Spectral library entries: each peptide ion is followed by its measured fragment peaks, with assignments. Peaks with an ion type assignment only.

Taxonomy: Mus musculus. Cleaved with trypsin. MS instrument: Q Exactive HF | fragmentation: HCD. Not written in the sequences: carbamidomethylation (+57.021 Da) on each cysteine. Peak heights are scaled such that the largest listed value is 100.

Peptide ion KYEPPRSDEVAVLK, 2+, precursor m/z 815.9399
129.102(100) y(1)-H2O
147.113(80) y(1)
260.197(75) y(2)
636.810(69) b(11) 2+
1371.686(52) b(12)
1272.623(50) b(11)
686.344(40) b(12) 2+
130.086(34) y(1)-NH3
421.210(28) b(3)
359.266(21) y(3)
1210.685(19) y(11)
1102.501(13) b(9)
605.841(11) y(11) 2+
1456.785(11) a(13)
1484.775(10) b(13)
973.471(8) b(8)
293.110(6) internal-YE
136.076(6) Y immonium
242.186(6) y(2)-H2O
1244.619(6) a(11)
403.199(6) b(3)-H2O
430.306(6) y(4)
Reliability: 0.99

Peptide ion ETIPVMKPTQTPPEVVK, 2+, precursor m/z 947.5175
1095.599(100) y(10)
668.397(64) y(6)
129.102(50) y(1)-H2O
775.925(36) y(14) 2+
1550.851(35) y(14)
231.096(35) b(2)
213.086(33) b(2)-H2O
456.264(31) internal-PVMK
328.168(30) internal-PVM
326.169(26) b(3)-H2O
1223.698(21) y(11)
147.112(19) y(1)
423.223(17) b(4)-H2O
522.286(16) b(5)-H2O
246.180(15) y(2)
324.155(9) internal-PPE
1354.740(8) y(12)
769.435(6) y(7)
130.086(6) y(1)-NH3
457.254(6) y(4)-NH3
441.235(5) b(4)
571.341(5) y(5)
428.215(5) internal-PTQT
Reliability: 0.99

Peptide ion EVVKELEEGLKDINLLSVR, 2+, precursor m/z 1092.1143
1227.739(100) y(11)
229.118(80) b(2)
1356.782(77) y(12)
1485.819(75) y(13)
929.535(72) y(8)
1598.902(70) y(14)
1083.112(69) prec-H2O 2+
1057.641(62) y(9)
585.322(61) b(5)
814.511(60) y(7)
1727.953(59) y(15)
175.119(57) y(1)
228.170(57) internal-VK
567.313(48) b(5)-H2O
928.531(47) y(16) 2+
201.122(41) a(2)
361.220(39) y(3)
978.054(38) y(17) 2+
698.403(28) b(6)
328.185(23) b(3)
1170.717(23) y(10)
701.430(22) y(6)
474.303(21) y(4)
1856.038(18) y(16)
827.442(18) b(7)
456.277(18) b(4)
956.495(16) b(8)
1369.722(10) b(12)
799.950(10) y(14) 2+
1126.583(9) b(10)
371.229(9) internal-KEL
500.272(9) internal-KELE
864.477(8) y(15) 2+
1468.803(8) y(13)-NH3
1709.941(8) b(15)
240.133(7) internal-KE-H2O
258.142(7) internal-KE
274.186(7) y(2)
211.107(7) b(2)-H2O
171.112(6) internal-GL
1254.688(6) b(11)
680.397(6) b(6)-H2O
243.132(6) internal-EL
Reliability: 0.99

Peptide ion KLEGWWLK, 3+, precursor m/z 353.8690
159.091(100) W immonium
129.102(69) y(1)-H2O
147.112(47) y(1)
130.086(36) y(1)-NH3
260.197(26) y(2)
446.276(13) y(3)
242.185(7) b(2)
224.176(7) b(2)-H2O
Reliability: 0.90